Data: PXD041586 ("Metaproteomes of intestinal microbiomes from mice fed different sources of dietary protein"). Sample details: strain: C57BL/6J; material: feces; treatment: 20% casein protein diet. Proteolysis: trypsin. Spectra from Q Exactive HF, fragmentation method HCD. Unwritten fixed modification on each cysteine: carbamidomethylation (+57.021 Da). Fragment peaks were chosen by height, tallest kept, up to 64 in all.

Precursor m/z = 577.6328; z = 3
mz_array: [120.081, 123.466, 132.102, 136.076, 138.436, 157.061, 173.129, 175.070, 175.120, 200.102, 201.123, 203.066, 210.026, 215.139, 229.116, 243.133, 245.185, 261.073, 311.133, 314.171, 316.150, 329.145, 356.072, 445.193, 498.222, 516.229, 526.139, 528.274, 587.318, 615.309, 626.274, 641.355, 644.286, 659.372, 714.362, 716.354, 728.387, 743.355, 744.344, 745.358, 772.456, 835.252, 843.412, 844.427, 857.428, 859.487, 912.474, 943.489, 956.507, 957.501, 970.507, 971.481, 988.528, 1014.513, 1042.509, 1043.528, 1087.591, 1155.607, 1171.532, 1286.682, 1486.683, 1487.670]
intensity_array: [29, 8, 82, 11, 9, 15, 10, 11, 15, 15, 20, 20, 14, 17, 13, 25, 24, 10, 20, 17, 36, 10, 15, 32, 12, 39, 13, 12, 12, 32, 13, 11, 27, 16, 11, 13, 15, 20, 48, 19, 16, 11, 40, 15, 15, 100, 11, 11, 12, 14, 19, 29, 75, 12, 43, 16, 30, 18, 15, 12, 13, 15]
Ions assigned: [(132.102, "y1"), (173.129, "int(SL-CO)"), (175.070, "a2"), (200.102, "int(AQ)"), (201.123, "int(SL)"), (203.066, "b2"), (215.139, "int(LE-CO)"), (229.116, "int(DL)"), (243.133, "int(LE)"), (245.185, "y2"), (311.133, "int(EAQ-H2O)"), (314.171, "int(LEA)"), (316.150, "b3"), (329.145, "int(EAQ)"), (445.193, "b4"), (498.222, "b5-H2O"), (516.229, "b5"), (528.274, "int(LREE)"), (626.274, "b6-H2O"), (641.355, "y5-H2O"), (644.286, "b6"), (659.372, "y5"), (743.355, "b7"), (772.456, "y6"), (859.487, "y7"), (970.507, "y8-H2O"), (988.528, "y8"), (1087.591, "y9"), (1286.682, "y11"), (1486.683, "b13")]
Putative IDs:
  SDLEAQVESLREELL, 0.99
Formula: C73H123N19O29
Intensity explained: 58%
Backbone bonds with an ion: 11 of 14
Neutral mass: 1729.877 Da
Order not shown by the fragments: S1-D2, R11-E13